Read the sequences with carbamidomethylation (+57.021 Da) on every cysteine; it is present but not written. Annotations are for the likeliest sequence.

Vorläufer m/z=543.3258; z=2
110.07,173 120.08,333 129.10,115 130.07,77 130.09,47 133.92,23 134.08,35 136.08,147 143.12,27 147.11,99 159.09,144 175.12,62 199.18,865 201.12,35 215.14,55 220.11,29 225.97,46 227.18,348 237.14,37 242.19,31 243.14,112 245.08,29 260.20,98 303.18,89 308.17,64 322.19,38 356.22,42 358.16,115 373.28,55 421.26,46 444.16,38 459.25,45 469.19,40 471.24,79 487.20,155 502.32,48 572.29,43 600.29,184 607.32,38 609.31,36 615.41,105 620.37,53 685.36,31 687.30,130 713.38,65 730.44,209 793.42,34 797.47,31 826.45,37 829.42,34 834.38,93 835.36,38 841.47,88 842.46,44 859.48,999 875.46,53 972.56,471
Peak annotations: y1 +K = 147.11, y2 +L = 260.20, y3 +I = 373.28, y4 +E = 502.32, y5 +I = 615.41, y6 +D = 730.44, y7 +E = 859.48, y8 +L = 972.56, b2 +IL = 227.18, b3 +E = 356.22, b4 +D = 471.24, b6 +IE = 713.38, b7 +I = 826.45, y1-H2O = 129.10, y1-NH3 = 130.09, y2-H2O = 242.19, y7-H2O = 841.47, a2 = 199.18, int(LE-CO) = 215.14, int(LE) = 243.14, int(ED) = 245.08, int(LED) = 358.16, int(EDIE) = 487.20
Candidates:
#1 ILEDIEILK - 99%
Formula: C50H88N10O16
Bonds covered: 8 of 8
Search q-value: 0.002
Neutral mass: 1084.637 Da

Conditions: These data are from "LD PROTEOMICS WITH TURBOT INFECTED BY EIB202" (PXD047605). Source species: Scophthalmus maximus. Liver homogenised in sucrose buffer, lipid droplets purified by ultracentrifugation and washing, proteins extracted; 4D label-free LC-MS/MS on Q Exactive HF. Experimental condition: material: liver lipid droplets; time: 48 hours post-injection; treatment: PBS injection (control). The protease here was trypsin. These are HCD spectra acquired on Q Exactive HF.